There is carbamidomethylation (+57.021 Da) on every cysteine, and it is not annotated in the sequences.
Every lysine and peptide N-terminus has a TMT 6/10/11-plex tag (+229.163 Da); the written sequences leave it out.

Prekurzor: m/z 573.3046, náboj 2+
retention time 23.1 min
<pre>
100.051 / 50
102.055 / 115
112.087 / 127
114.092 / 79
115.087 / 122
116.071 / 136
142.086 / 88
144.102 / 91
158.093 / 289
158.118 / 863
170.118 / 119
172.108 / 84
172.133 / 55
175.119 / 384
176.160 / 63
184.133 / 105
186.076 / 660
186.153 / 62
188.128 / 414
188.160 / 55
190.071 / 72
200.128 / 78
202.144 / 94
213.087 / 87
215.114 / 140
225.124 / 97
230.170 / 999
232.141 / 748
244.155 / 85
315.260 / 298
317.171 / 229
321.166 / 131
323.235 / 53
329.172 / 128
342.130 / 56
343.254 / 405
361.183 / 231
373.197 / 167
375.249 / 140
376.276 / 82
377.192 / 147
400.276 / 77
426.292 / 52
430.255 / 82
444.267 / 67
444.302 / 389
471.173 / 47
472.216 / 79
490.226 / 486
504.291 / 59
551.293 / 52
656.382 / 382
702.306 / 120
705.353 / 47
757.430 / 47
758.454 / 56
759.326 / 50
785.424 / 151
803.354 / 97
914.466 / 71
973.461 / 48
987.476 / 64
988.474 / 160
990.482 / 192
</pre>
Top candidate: ITPDEEGR
Confidence: near certain, 99%
Other candidates: none found
Error: +1.7 ppm; Protein match: Tyrosine-protein phosphatase non-receptor type 3 (Ptpn3, A2ALK8); Species: Mus musculus; Neutral mass: 1144.595 Da
Labelled peaks: 102.055 Imm-E | 112.087 Imm-R-NH3 | 158.093 y1-NH3 | 175.119 y1 | 215.114 y2-NH3 | 230.170 whole tag | 232.141 y2 | 315.260 a1 | 342.130 internal PDE | 343.254 b1 | 361.183 y3 | 426.292 b2-H2O | 444.302 b2 | 471.173 internal PDEE | 472.216 y4-H2O | 490.226 y4 | 656.382 b4 | 702.306 y6 | 757.430 a5 | 785.424 b5 | 803.354 y7 | 914.466 b6

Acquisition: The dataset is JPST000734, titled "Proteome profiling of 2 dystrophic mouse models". The sample was sourced from Mus musculus. Conditions of this sample: strain: C57BL/6 background; material: tibialis anterior muscle; health: mixed: healthy and Duchenne muscular dystrophy models; multiplexed genotypes: wild type, mdx, mdx52 (3 mice each); fraction: IEF fraction 23. Digestion enzyme: trypsin. Fragment spectra were generated by HCD and measured on Q Exactive.